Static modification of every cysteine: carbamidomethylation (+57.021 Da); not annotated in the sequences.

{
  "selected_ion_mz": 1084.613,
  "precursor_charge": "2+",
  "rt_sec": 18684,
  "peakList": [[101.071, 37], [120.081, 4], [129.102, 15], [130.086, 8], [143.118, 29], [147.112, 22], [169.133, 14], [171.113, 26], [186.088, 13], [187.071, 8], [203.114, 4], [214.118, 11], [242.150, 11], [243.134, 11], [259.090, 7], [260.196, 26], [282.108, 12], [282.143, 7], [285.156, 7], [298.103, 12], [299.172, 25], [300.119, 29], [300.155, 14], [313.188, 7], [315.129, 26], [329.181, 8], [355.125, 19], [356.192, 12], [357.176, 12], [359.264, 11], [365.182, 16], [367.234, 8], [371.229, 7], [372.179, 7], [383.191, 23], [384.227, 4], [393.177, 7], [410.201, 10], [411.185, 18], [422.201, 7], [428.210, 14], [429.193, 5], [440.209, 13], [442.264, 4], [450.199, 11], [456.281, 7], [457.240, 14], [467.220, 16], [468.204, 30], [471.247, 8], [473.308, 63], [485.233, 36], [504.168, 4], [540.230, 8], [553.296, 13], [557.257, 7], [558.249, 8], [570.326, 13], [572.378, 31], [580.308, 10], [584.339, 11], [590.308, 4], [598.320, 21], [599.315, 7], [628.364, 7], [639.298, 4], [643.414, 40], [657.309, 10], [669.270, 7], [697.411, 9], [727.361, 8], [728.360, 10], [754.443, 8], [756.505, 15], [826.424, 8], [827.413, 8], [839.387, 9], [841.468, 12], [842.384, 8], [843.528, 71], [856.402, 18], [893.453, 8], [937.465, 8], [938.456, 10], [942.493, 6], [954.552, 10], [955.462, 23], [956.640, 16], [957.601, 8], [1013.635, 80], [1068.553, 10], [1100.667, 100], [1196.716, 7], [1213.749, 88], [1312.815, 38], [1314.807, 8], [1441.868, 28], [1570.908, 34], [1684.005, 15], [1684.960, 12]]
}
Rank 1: GLQGEIEEVLSGISLAVNVLK (0.99)
Modified residues: none
Theoretical neutral mass: 2167.2100 Da
Bonds covered: 18 of 20
Organism: Homo sapiens
Neutral mass: 2167.211 Da
Order not shown by the fragments: G1-L2, G12-I13
What each peak is:
ion	m/z
Q immonium	101.071
y1-H2O	129.102
y1-NH3	130.086
a2	143.118
y1	147.112
b2	171.113
int(QG)	186.088
int(GE)	187.071
int(VN)	214.118
int(LQ)	242.150
int(EI)	243.134
int(EE)	259.090
y2	260.196
b3-NH3	282.143
int(AVN)	285.156
b3	299.172
int(GEI)	300.155
int(VNV)	313.188
int(QGE)	315.129
b4	356.192
y3	359.264
int(LSGI)	371.229
int(EIE)	372.179
y4-NH3	456.281
a5	457.240
b5-H2O	467.220
b5-NH3	468.204
int(IEEV)	471.247
y4	473.308
b5	485.233
a6	570.326
y5	572.378
b6-H2O	580.308
b6	598.320
y6	643.414
b7	727.361
y7	756.505
b8-NH3	839.387
y8	843.528
b8	856.402
b9-H2O	937.465
b9-NH3	938.456
b9	955.462
y10	1013.635
b10	1068.553
y11	1100.667
y12-NH3	1196.716
y12	1213.749
y13	1312.815
y14	1441.868
y15	1570.908
y16	1684.005

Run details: Origin (species): Homo sapiens. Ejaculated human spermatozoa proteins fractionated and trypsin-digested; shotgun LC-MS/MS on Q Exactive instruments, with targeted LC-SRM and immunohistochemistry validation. Recorded for this sample: material: ejaculated spermatozoa. For digestion, trypsin was used. The technique used to fragment the peptides was HCD.